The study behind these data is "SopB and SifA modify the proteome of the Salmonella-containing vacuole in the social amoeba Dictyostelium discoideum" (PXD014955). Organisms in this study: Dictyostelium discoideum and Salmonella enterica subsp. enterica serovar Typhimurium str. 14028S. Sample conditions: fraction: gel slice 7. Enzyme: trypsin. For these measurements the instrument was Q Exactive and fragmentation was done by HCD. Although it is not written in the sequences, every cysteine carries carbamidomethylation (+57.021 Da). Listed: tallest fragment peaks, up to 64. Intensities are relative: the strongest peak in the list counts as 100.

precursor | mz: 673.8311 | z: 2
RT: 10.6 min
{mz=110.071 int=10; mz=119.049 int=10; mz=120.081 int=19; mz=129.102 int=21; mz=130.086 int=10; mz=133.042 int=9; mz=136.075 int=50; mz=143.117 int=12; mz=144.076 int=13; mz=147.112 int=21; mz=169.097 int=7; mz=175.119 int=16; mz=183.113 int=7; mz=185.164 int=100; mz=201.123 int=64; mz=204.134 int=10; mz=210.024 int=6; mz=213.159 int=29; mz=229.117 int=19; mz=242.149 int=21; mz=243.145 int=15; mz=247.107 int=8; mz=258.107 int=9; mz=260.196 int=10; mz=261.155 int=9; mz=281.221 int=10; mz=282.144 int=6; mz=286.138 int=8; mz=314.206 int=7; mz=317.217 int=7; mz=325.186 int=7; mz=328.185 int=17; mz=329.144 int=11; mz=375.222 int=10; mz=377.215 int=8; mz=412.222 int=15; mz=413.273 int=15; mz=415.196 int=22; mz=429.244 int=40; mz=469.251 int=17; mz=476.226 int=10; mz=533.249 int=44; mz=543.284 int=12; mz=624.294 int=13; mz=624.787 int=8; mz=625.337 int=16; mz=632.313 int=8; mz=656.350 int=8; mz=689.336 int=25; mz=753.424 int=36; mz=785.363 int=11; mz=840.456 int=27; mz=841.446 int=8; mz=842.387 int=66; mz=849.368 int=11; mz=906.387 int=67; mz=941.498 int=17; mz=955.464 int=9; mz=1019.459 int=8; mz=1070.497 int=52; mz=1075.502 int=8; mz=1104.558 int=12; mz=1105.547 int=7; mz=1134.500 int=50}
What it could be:
1) VIDIGCGVGGPM[Oxidation]R (confident)
Elemental formula: C55H95N17O18S2
Calculated mass: 1345.6482 Da
Bond coverage: 10 of 12
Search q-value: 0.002
Protein: Probable cycloartenol-C-24-methyltransferase 1 (smt1, Q54I98)
Stretches of unproven order: G10-M12
What each peak is: 133.042 -> immonium C(cam), 175.119 -> y1, 185.164 -> a2, 213.159 -> b2, 286.138 -> internal-DIG, 328.185 -> b3, 469.251 -> y5-CH4SO, 476.226 -> y4, 533.249 -> y5, 624.294 -> y12^2, 625.337 -> y7-CH4SO, 632.313 -> y6, 689.336 -> y7, 785.363 -> y8-CH4SO, 842.387 -> y9-CH4SO, 849.368 -> y8, 906.387 -> y9, 1019.459 -> y10, 1070.497 -> y11-CH4SO, 1134.500 -> y11